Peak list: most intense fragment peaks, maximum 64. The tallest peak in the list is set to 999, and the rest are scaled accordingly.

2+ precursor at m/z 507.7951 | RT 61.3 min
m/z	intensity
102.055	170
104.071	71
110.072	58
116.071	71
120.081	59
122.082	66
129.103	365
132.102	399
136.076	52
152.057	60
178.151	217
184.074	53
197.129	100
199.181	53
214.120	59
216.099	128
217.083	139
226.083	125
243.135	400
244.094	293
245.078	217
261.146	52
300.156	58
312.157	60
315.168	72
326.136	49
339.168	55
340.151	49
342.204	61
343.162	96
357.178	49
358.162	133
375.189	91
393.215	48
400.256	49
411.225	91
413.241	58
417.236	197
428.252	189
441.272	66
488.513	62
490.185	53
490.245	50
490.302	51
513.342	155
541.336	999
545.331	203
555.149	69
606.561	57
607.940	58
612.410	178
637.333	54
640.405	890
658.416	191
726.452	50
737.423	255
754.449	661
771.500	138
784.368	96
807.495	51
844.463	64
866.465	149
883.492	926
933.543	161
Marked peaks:
ion	m/z
y1 +I	132.102
y2 +E	261.146
y3 +N	375.189
b3 +KAD	315.168
b4 +L	428.252
b5 +L	541.336
b6 +V	640.405
b7 +N	754.449
b8 +E	883.492
y2-H2O	243.135
y3-H2O	357.178
y3-NH3	358.162
b4-NH3	411.225
b7-NH3	737.423
b8-NH3	866.465
a4	400.256
a5	513.342
a6	612.410
a7	726.452
internal VN	214.120
internal NE-CO	216.099
internal NE-H2O	226.083
internal NE	244.094
internal ADL	300.156
internal DLL	342.204
internal VNE	343.162
internal ADLL	413.241
internal DLLV	441.272
imm(E)	102.055
Hits:
1) KADLLVNEI: almost certain, 99%
Elemental formula: C45H79N11O15; Mass error: -0.1 ppm; Matched intensity: 67%; Species: Homo sapiens; Neutral mass: 1013.576 Da; Order taken from the database: K1-D3

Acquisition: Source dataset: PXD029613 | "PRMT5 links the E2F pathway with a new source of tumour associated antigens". The specimen is from Homo sapiens. Recorded for this sample: strain: HCT116; material: colon cancer cells. No protease step here; the peptides were measured undigested. Note that the instrument was Orbitrap Fusion Lumos.